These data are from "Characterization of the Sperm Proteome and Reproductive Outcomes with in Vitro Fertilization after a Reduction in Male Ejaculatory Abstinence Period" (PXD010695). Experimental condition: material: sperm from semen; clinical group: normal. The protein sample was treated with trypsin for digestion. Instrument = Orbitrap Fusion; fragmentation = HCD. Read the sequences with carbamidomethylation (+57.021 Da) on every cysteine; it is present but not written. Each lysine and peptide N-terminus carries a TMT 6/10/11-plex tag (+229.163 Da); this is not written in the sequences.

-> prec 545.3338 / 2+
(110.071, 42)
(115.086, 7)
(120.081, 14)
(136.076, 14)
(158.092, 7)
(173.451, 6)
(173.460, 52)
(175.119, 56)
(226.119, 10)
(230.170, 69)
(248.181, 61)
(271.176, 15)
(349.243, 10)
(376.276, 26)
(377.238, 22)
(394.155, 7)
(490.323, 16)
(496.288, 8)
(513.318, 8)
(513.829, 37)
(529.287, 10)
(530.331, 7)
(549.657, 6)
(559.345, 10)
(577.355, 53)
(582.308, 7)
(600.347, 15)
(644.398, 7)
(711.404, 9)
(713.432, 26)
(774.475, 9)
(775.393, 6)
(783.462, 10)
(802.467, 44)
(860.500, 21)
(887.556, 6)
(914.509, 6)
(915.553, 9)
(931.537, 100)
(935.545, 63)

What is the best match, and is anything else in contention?
FISPQLR [almost certain]

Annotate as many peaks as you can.
230.170 -> whole tag, 175.119 -> y1, 577.355 -> b3, 802.467 -> b5, 713.432 -> y6, 377.238 -> b1, 490.323 -> b2, 600.347 -> y5, 271.176 -> y2-NH3, 120.081 -> immonium F, 559.345 -> b3-H2O, 349.243 -> a1, 915.553 -> b6, 774.475 -> a5, 496.288 -> y4-NH3, 513.318 -> y4, 158.092 -> y1-NH3, 887.556 -> a6

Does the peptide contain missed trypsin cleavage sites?
No site was missed.

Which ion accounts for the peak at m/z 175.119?
The m/z 175.119 peak is y1, meaning the last residue (R), charge 1+.

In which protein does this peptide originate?
Anthrax toxin receptor 1 (ANTXR1, Q9H6X2), residues 73 to 79.